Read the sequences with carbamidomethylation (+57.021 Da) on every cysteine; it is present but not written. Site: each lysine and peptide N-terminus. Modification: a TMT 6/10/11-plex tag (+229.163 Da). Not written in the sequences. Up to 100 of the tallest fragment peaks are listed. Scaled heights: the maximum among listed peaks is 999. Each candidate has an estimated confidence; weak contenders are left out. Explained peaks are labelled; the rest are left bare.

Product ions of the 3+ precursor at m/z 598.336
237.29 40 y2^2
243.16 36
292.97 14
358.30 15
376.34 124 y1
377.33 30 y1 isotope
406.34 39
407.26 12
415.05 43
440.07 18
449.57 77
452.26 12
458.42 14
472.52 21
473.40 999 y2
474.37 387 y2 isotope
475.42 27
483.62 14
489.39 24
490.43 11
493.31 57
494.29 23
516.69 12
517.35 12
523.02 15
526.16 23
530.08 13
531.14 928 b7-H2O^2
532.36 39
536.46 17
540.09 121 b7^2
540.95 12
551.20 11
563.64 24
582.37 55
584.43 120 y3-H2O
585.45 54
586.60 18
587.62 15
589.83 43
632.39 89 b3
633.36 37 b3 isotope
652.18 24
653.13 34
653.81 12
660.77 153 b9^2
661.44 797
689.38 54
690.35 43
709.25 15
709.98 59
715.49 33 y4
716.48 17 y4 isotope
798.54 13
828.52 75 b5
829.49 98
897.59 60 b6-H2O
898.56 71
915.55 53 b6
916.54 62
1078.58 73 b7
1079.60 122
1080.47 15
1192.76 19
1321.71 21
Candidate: CELPVSYLEPK 0.99
Modified residues: only the fixed ones
Elemental formula: C76[13C]8H135N15[15N]2O23S
Explained intensity: 59%
Bond coverage: 6 of 10
Source protein: Sideroflexin-2 (SFXN2, Q96NB2)
Residues: 290-300

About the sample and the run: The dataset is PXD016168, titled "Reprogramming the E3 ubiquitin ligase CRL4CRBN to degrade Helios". Sample origin: Homo sapiens. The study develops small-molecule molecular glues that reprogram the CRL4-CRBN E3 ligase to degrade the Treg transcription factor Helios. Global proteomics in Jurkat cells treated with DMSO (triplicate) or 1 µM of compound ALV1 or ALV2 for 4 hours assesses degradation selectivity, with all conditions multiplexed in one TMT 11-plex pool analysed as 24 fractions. The peptides result from digestion with trypsin. Fragment spectra were generated by CID and measured on Orbitrap Fusion Lumos. Fragments were measured at unit resolution, so match them within 0.5 m/z.